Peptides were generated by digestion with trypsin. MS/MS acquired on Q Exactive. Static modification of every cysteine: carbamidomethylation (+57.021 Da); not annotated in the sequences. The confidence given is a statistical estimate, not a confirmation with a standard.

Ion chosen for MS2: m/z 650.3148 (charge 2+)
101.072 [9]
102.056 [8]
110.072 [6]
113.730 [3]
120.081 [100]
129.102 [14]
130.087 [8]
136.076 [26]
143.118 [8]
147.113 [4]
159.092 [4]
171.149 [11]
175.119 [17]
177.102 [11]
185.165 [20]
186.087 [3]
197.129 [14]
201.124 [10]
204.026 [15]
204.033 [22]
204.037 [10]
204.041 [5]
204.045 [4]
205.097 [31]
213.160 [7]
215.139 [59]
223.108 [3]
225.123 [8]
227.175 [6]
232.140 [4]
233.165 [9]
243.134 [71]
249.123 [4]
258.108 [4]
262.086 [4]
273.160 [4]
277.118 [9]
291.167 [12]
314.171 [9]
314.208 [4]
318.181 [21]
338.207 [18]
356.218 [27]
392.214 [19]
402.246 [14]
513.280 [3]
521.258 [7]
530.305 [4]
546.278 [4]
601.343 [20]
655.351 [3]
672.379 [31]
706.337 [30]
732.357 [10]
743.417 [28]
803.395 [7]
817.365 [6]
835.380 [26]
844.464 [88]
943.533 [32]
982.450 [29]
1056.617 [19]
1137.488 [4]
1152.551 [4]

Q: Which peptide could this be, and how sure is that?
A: FGLFEGQETGSK (very strong, 99%)

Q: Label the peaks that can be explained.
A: 147.113 = y1 +K, 291.167 = y3 +GS, 392.214 = y4 +T, 521.258 = y5 +E, 706.337 = y7 +GQ, 835.380 = y8 +E, 982.450 = y9 +F, 1152.551 = y11 +GL, 205.097 = b2 +FG, 318.181 = b3 +L, 129.102 = y1-H2O, 130.087 = y1-NH3, 817.365 = y8-H2O, 177.102 = a2, 101.072 = imm. Q, 102.056 = imm. E, 120.081 = imm. F
Likely interfering peptide: EILVTAAAQGIGR [z=2] - 175.119 = y1, 232.140 = y2, 243.134 = b2, 356.218 = b3, 402.246 = y4, 530.305 = y5, 601.343 = y6, 672.379 = y7, 743.417 = y8, 844.464 = y9, 943.533 = y10, 1056.617 = y11